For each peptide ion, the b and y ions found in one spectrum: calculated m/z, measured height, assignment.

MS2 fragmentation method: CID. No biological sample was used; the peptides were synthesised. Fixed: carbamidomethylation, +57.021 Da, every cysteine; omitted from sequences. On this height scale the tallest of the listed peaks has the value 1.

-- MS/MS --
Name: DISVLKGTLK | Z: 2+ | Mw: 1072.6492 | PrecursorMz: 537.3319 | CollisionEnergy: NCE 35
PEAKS
229.118 : 0.17 [b2]
260.197 : 0.02 [y2]
316.150 : 0.10 [b3]
330.226 : 0.02 [y6^2]
361.245 : 0.02 [y3]
379.760 : 0.06 [y7^2]
415.219 : 0.06 [b4]
418.266 : 0.25 [y4]
423.276 : 1.00 [y8^2]
479.818 : 0.56 [y9^2]
528.303 : 0.46 [b5]
546.361 : 0.19 [y5]
659.445 : 0.54 [y6]
713.419 : 0.02 [b7]
758.513 : 0.22 [y7]
814.467 : 0.04 [b8]
845.545 : 0.85 [y8]
927.551 : 0.07 [b9]

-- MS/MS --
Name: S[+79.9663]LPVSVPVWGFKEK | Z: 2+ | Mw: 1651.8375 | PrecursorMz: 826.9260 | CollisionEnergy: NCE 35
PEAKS
276.155 : 0.01 [y2]
281.090 : 0.02 [b2]
404.250 : 0.03 [y3]
477.211 : 0.03 [b4]
495.774 : 0.02 [y8^2]
551.319 : 0.03 [y4]
588.824 : 0.03 [y10^2]
608.340 : 0.09 [y5]
663.311 : 0.02 [b6]
686.885 : 0.90 [y12^2]
743.427 : 0.14 [y13^2]
760.364 : 0.02 [b7]
794.420 : 0.14 [y6]
893.488 : 0.01 [y7]
990.541 : 1.00 [y8]
1089.609 : 0.09 [y9]
1176.641 : 0.16 [y10]
1275.710 : 0.09 [y11]
1372.762 : 0.02 [y12]

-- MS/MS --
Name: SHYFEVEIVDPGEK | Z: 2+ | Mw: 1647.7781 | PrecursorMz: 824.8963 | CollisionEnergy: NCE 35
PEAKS
333.177 : 0.04 [y3]
388.162 : 0.20 [b3]
430.230 : 1.00 [y4]
503.237 : 0.01 [b8^2]
535.230 : 0.09 [b4]
545.257 : 0.22 [y5]
552.772 : 0.02 [b9^2]
557.785 : 0.02 [y10^2]
610.285 : 0.01 [b10^2]
644.325 : 0.14 [y6]
664.273 : 0.15 [b5]
687.322 : 0.07 [b12^2]
712.851 : 0.02 [y12^2]
751.844 : 0.04 [b13^2]
757.409 : 0.21 [y7]
763.341 : 0.26 [b6]
781.380 : 0.06 [y13^2]
886.452 : 0.26 [y8]
892.384 : 0.25 [b7]
985.520 : 0.24 [y9]
1005.468 : 0.33 [b8]
1104.536 : 0.44 [b9]
1114.563 : 0.19 [y10]
1219.563 : 0.99 [b10]
1261.631 : 0.44 [y11]
1316.616 : 0.01 [b11]
1424.694 : 0.43 [y12]
1502.680 : 0.05 [b13]

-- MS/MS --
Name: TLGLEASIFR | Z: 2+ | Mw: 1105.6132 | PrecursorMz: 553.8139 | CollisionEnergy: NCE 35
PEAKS
175.119 : 0.01 [y1]
215.139 : 0.16 [b2]
272.160 : 0.12 [b3]
322.187 : 0.10 [y2]
385.245 : 0.12 [b4]
435.271 : 0.06 [y3]
446.748 : 0.04 [y8^2]
503.290 : 0.04 [y9^2]
514.287 : 0.12 [b5]
522.303 : 0.23 [y4]
585.324 : 0.05 [b6]
593.341 : 0.30 [y5]
672.356 : 0.02 [b7]
722.383 : 0.53 [y6]
785.440 : 0.02 [b8]
835.467 : 0.07 [y7]
892.489 : 1.00 [y8]
932.509 : 0.01 [b9]

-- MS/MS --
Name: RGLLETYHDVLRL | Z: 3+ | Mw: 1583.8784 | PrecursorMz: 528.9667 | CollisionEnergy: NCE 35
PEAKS
214.130 : 0.02 [b2]
285.174 : 0.03 [b5^2]
288.203 : 0.11 [y2]
327.214 : 0.05 [b3]
335.698 : 0.02 [b6^2]
376.724 : 0.84 [y6^2]
401.287 : 0.17 [y3]
417.229 : 0.10 [b7^2]
440.298 : 0.14 [b4]
458.256 : 0.13 [y7^2]
485.759 : 0.75 [b8^2]
500.355 : 0.71 [y4]
508.780 : 0.36 [y8^2]
543.272 : 0.48 [b9^2]
569.341 : 0.33 [b5]
573.301 : 0.02 [y9^2]
592.807 : 0.14 [b10^2]
615.382 : 1.00 [y5]
629.843 : 0.03 [y10^2]
649.349 : 0.05 [b11^2]
670.388 : 0.32 [b6]
714.896 : 0.06 [y12^2]
727.399 : 0.10 [b12^2]
752.441 : 0.33 [y6]
833.452 : 0.60 [b7]
915.505 : 0.03 [y7]

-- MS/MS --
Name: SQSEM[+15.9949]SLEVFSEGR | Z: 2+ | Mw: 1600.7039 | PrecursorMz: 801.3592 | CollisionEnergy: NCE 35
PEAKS
232.140 : 0.05 [y2]
303.130 : 0.03 [b3]
361.183 : 0.09 [y3]
432.173 : 0.04 [b4]
448.215 : 0.56 [y4]
579.208 : 0.08 [b5]
585.777 : 0.04 [y10^2]
595.283 : 1.00 [y5]
650.298 : 0.03 [y11^2]
666.240 : 0.05 [b6]
693.814 : 0.21 [y12^2]
694.352 : 0.71 [y6]
757.843 : 0.04 [y13^2]
779.324 : 0.20 [b7]
823.394 : 0.80 [y7]
908.367 : 0.20 [b8]
936.479 : 0.19 [y8]
1007.435 : 0.33 [b9]
1023.511 : 0.36 [y9]
1154.503 : 0.23 [b10]
1170.546 : 0.24 [y10]
1241.535 : 0.07 [b11]
1299.589 : 0.13 [y11]
1370.578 : 0.07 [b12]
1386.621 : 0.40 [y12]

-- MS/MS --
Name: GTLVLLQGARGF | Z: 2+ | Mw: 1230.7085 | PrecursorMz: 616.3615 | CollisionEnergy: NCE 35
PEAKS
223.108 : 0.15 [y2]
272.160 : 0.03 [b3]
371.229 : 0.10 [b4]
379.209 : 0.28 [y3]
431.251 : 0.02 [y8^2]
450.246 : 0.10 [y4]
480.785 : 0.02 [y9^2]
484.313 : 0.18 [b5]
505.311 : 1.00 [b10^2]
507.267 : 0.48 [y5]
533.822 : 0.27 [b11^2]
537.327 : 0.07 [y10^2]
587.851 : 0.05 [y11^2]
597.397 : 0.22 [b6]
635.326 : 0.28 [y6]
725.456 : 0.29 [b7]
748.410 : 0.27 [y7]
782.477 : 0.07 [b8]
853.514 : 0.22 [b9]
861.494 : 0.20 [y8]
960.562 : 0.05 [y9]
1009.615 : 0.55 [b10]
1066.637 : 0.08 [b11]

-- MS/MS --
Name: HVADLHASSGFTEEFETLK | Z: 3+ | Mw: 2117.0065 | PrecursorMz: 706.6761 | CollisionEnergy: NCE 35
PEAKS
237.135 : 0.23 [b2]
260.197 : 0.04 [y2]
308.172 : 0.01 [b3]
337.174 : 0.40 [b6^2]
361.245 : 0.10 [y3]
372.693 : 0.30 [b7^2]
383.703 : 0.01 [y6^2]
416.209 : 0.25 [b8^2]
423.199 : 0.58 [b4]
448.224 : 0.01 [y7^2]
459.725 : 0.08 [b9^2]
488.236 : 0.22 [b10^2]
490.287 : 0.05 [y4]
498.748 : 0.02 [y8^2]
536.283 : 0.20 [b5]
561.770 : 0.25 [b11^2]
572.282 : 0.02 [y9^2]
612.294 : 0.19 [b12^2]
637.356 : 0.17 [y5]
644.309 : 0.04 [y11^2]
673.342 : 0.20 [b6]
676.815 : 0.12 [b13^2]
687.825 : 0.04 [y12^2]
723.343 : 0.02 [y13^2]
741.336 : 0.19 [b14^2]
744.379 : 0.04 [b7]
766.398 : 0.19 [y6]
791.873 : 0.06 [y14^2]
814.871 : 0.12 [b15^2]
831.411 : 0.08 [b8]
848.415 : 1.00 [y15^2]
879.392 : 0.19 [b16^2]
895.441 : 0.24 [y7]
905.928 : 0.05 [y16^2]
918.443 : 0.02 [b9]
929.916 : 0.08 [b17^2]
941.447 : 0.93 [y17^2]
975.464 : 0.02 [b10]
986.458 : 0.13 [b18^2]
990.981 : 0.29 [y18^2]
996.488 : 0.45 [y8]
1122.533 : 0.04 [b11]
1143.557 : 0.16 [y9]
1200.578 : 0.23 [y10]
1287.610 : 0.16 [y11]
1374.642 : 0.24 [y12]
1445.679 : 0.12 [y13]

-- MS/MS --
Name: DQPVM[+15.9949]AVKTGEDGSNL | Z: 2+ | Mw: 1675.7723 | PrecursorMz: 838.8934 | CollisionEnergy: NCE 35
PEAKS
244.093 : 0.01 [b2]
390.198 : 0.01 [y4]
440.214 : 0.02 [b4]
505.225 : 0.02 [y5]
587.249 : 0.03 [b5]
634.268 : 0.02 [y6]
644.298 : 0.01 [b12^2]
658.286 : 0.04 [b6]
691.289 : 0.05 [y7]
716.325 : 0.03 [b14^2]
717.351 : 1.00 [y14^2]
757.355 : 0.22 [b7]
773.346 : 0.19 [b15^2]
781.380 : 0.06 [y15^2]
792.337 : 0.10 [y8]
885.450 : 0.02 [b8]
920.432 : 0.25 [y9]
986.498 : 0.04 [b9]
1019.500 : 0.06 [y10]
1043.519 : 0.02 [b10]
1090.537 : 0.07 [y11]
1172.562 : 0.05 [b11]
1237.573 : 0.08 [y12]
1287.589 : 0.04 [b12]
1344.610 : 0.01 [b13]
1431.642 : 0.03 [b14]
1433.694 : 0.07 [y14]

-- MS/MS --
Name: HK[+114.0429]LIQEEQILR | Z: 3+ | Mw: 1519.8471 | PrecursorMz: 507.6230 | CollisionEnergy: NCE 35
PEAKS
175.119 : 0.30 [y1]
201.147 : 0.04 [y3^2]
247.148 : 0.01 [b3^2]
265.176 : 0.03 [y4^2]
288.203 : 0.61 [y2]
303.690 : 0.31 [b4^2]
329.698 : 0.04 [y5^2]
367.719 : 0.68 [b5^2]
380.204 : 0.11 [b2]
394.219 : 0.10 [y6^2]
401.287 : 0.71 [y3]
432.240 : 0.63 [b6^2]
458.248 : 0.39 [y7^2]
493.288 : 0.33 [b3]
496.762 : 0.80 [b7^2]
514.790 : 0.02 [y8^2]
529.346 : 1.00 [y4]
560.791 : 0.65 [b8^2]
571.332 : 0.06 [y9^2]
606.372 : 0.54 [b4]
617.333 : 0.70 [b9^2]
658.388 : 0.80 [y5]
673.875 : 0.16 [b10^2]
692.401 : 0.09 [y10^2]
734.431 : 0.24 [b5]
787.431 : 0.98 [y6]
863.473 : 0.11 [b6]
915.489 : 0.11 [y7]
992.516 : 0.03 [b7]

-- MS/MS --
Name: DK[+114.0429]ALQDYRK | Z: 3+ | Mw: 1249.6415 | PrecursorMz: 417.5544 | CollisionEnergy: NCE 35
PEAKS
147.113 : 0.02 [y1]
233.642 : 0.37 [y3^2]
271.650 : 0.04 [b4^2]
291.156 : 0.04 [y4^2]
303.214 : 0.05 [y2]
335.680 : 0.05 [b5^2]
355.185 : 0.11 [y5^2]
358.172 : 0.07 [b2]
393.193 : 0.50 [b6^2]
429.209 : 0.07 [b3]
447.246 : 1.00 [y7^2]
466.277 : 0.11 [y3]
542.293 : 0.05 [b4]
552.775 : 0.04 [b8^2]
581.304 : 0.20 [y4]
709.363 : 0.07 [y5]
785.379 : 0.04 [b6]

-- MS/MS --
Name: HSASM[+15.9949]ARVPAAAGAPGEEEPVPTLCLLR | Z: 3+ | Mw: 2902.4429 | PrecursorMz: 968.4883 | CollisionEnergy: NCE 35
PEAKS
388.228 : 0.01 [y6^2]
436.755 : 0.03 [y7^2]
477.235 : 0.01 [b9^2]
512.753 : 0.02 [b10^2]
530.203 : 0.02 [b5]
534.815 : 0.01 [y9^2]
548.272 : 0.03 [b11^2]
561.318 : 0.06 [y4]
583.790 : 0.04 [b12^2]
599.337 : 0.02 [y10^2]
601.240 : 0.03 [b6]
612.301 : 0.15 [b13^2]
647.820 : 0.39 [b14^2]
663.858 : 0.01 [y11^2]
674.402 : 0.03 [y5]
696.346 : 0.06 [b15^2]
724.857 : 0.07 [b16^2]
728.379 : 0.02 [y12^2]
756.890 : 0.01 [y13^2]
757.341 : 0.05 [b7]
775.449 : 0.06 [y6]
789.378 : 0.19 [b17^2]
805.416 : 1.00 [y14^2]
840.935 : 0.07 [y15^2]
853.899 : 0.32 [b18^2]
856.409 : 0.10 [b8]
869.446 : 0.06 [y16^2]
872.502 : 0.58 [y7]
904.964 : 0.15 [y17^2]
918.421 : 0.87 [b19^2]
940.483 : 0.09 [y18^2]
953.462 : 0.06 [b9]
976.001 : 0.02 [y19^2]
1016.481 : 0.44 [b21^2]
1024.499 : 0.17 [b10]
1065.008 : 0.03 [b22^2]
1068.623 : 0.85 [y9]
1074.062 : 0.03 [y21^2]
1095.536 : 0.05 [b11]
1115.531 : 0.03 [b23^2]
1152.112 : 0.05 [y22^2]
1166.573 : 0.11 [b12]
1172.073 : 0.06 [b24^2]
1187.631 : 0.04 [y23^2]
1197.666 : 0.17 [y10]
1223.595 : 0.07 [b13]
1252.089 : 0.02 [b25^2]
1261.149 : 0.04 [y24^2]
1294.632 : 0.62 [b14]
1304.665 : 0.04 [y25^2]
1308.631 : 0.07 [b26^2]
1326.709 : 0.15 [y11]
1340.183 : 0.22 [y26^2]
1365.173 : 0.03 [b27^2]
1383.699 : 0.08 [y27^2]
1448.706 : 0.02 [b16]
1455.751 : 0.04 [y12]
1512.773 : 0.04 [y13]
1609.825 : 0.27 [y14]
1680.863 : 0.01 [y15]
1737.884 : 0.03 [y16]
1808.921 : 0.01 [y17]
1835.834 : 0.01 [b19]